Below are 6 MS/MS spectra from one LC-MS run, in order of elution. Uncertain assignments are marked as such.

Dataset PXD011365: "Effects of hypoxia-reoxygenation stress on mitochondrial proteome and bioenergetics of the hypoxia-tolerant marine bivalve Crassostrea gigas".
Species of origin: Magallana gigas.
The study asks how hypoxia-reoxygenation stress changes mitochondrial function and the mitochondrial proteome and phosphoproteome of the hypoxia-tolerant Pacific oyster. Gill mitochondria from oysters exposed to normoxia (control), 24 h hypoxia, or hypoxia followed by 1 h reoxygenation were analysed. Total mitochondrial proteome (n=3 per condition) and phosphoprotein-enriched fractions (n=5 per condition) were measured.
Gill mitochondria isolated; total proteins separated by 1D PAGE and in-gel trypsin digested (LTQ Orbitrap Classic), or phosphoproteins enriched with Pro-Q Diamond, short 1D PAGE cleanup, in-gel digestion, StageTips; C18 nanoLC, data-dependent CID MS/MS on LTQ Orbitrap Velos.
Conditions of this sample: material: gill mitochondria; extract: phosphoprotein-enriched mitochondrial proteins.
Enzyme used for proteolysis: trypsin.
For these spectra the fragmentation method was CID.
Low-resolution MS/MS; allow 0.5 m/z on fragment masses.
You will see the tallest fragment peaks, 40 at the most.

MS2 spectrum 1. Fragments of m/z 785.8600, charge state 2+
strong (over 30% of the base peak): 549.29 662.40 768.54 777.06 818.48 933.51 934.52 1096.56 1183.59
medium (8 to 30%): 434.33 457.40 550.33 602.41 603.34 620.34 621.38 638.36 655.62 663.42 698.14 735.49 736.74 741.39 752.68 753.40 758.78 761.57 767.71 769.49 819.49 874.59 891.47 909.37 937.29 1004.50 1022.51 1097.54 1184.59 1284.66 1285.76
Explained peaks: y3 (434.33); y4 (549.29); y5 (662.40); y6 (761.57); y7 (818.48); y8 (933.51); y9 (1096.56); y10 (1183.59); y11 (1284.66); b6 (638.36); b7 (753.40); b9 (909.37); b10 (1022.51); b5-18 (457.40); b6-18 (620.34); b9-18 (891.47); b10-18 (1004.50); y13^2+ or b7-18 (735.49); prec-18^2+ (777.06); y4 iso1 (550.33); y5 iso1 (663.42); y7 iso1 (819.49); y8 iso1 (934.52); y9 iso1 (1097.54); y10 iso1 (1184.59); y11 iso1 (1285.76)
Candidate: TGQTSYN(+0.98)GVIDC(+57.02)VR - 0.99

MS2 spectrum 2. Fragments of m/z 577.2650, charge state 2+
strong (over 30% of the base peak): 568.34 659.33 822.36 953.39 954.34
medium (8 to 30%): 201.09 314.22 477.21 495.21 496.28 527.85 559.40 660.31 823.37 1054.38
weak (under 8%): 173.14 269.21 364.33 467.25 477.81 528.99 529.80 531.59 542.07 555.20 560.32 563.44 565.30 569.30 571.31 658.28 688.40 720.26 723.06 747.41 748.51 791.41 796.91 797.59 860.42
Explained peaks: y4 (496.28); y5 (659.33); y6 (822.36); y7 (953.39); y8 (1054.38); y8^2+ (527.85); b2 (201.09); b4 (495.21); b5 (658.28); b7 (860.42); b3-18 (314.22); a2 (173.14); a4 (467.25); b4-18 or y7^2+ (477.21); prec-18^2+ (568.34); y5 iso1 (660.31); y6 iso1 (823.37); y7 iso1 (954.34)
Candidate: VTMYYN(+0.98)SFK - 0.95

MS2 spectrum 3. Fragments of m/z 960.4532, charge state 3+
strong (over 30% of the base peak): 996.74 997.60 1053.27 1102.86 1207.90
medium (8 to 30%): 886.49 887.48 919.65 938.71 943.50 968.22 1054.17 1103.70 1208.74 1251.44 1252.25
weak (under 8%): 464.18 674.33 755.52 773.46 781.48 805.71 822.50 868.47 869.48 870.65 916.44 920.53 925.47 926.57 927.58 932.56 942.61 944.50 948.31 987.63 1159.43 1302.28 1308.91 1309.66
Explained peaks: y6 (781.48); y14^2+ (822.50); y16^2+ (919.65); y17^2+ (968.22); y18^2+ (996.74); y19^2+ (1053.27); y20^2+ (1102.86); y21^2+ (1159.43); y22^2+ (1207.90); y23^2+ (1251.44); y24^2+ (1308.91); b5 (464.18); b7 (674.33); b8 (773.46); b9 (886.49); b10 (943.50); y18-18^2+ (987.63); b8-18 (755.52); b9-18 (868.47); b9 iso1 (887.48); b10 iso1 (944.50)
Candidate: M(+15.99)GGDSPIVLGPPPESSNESTKLNYDEK isolated at M+2 - 0.65; else M(+15.99)GGDSPIVLGPPPESSN(+0.98)ESTKLNYDEK isolated at M+1 - 0.15; else M(+15.99)GGDSPIVLGPPPESSNESTKLN(+0.98)YDEK isolated at M+1 - 0.05

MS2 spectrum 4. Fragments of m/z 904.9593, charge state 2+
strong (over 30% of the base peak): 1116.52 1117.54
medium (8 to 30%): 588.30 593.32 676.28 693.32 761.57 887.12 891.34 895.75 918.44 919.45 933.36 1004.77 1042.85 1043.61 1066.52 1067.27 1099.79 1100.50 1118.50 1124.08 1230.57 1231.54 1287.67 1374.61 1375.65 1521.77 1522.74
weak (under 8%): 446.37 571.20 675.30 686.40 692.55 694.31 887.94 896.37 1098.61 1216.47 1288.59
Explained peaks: y3 (446.37); y4 (593.32); y5 (692.55); y7 (918.44); y9 (1116.52); y10 (1230.57); y11 (1287.67); y12 (1374.61); y13 (1521.77); y13^2+ (761.57); b6 (693.32); b8 (891.34); b11 (1216.47); y9-18 (1098.61); b6-17 (676.28); b10-17 (1100.50); prec-18^2+ (895.75); b6 iso1 (694.31); y7 iso1 (919.45); y10 iso1 (1231.54); y11 iso1 (1288.59); y12 iso1 (1375.65); y13 iso1 (1522.74)
Candidate: C(+71.04)IFSGNPTPEVFWLK - 0.75

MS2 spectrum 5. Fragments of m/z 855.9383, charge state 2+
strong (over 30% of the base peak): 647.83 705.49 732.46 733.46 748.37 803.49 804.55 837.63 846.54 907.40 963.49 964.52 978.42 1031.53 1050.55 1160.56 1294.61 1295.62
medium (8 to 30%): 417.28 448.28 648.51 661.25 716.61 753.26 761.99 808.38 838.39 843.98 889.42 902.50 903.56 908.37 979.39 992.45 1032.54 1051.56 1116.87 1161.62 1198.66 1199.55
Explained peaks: y6 (732.46); y7 (803.49); y8 (902.50); y9 (1031.53); y10 (1160.56); y13^2+ (716.61); b7 (808.38); b8 (907.40); b9 (978.42); b6-18 (661.25); b8-18 (889.42); prec-18^2+ (846.54); y6 iso1 (733.46); y7 iso1 (804.55); y8 iso1 (903.56); b8 iso1 (908.37); b9 iso1 (979.39); y9 iso1 (1032.54); y10 iso1 (1161.62)
Candidate: DYTGLEEVAPEVFLK isolated at M+1 - 0.90

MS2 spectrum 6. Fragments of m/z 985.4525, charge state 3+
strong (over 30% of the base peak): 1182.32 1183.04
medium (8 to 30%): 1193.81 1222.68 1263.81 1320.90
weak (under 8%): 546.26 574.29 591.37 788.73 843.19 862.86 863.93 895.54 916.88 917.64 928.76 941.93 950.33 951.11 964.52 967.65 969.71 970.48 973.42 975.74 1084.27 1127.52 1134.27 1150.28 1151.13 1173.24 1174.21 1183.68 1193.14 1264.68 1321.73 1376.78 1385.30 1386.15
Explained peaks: y18^2+ (1084.27); y20^2+ (1182.32); y21^2+ (1263.81); y22^2+ (1320.90); y23^2+ (1385.30); b5 (591.37); b5-17 (574.29)
Candidate: LAENYPVDLYYLMDLSNSM(+15.99)ADDKEK isolated at M+1 - 0.30; else LAENYPVDLYYLM(+15.99)DLSNSMADDKEK isolated at M+1 - 0.30; else LAENYPVDLYYLMDLSN(+0.98)SM(+15.99)ADDKEK - 0.25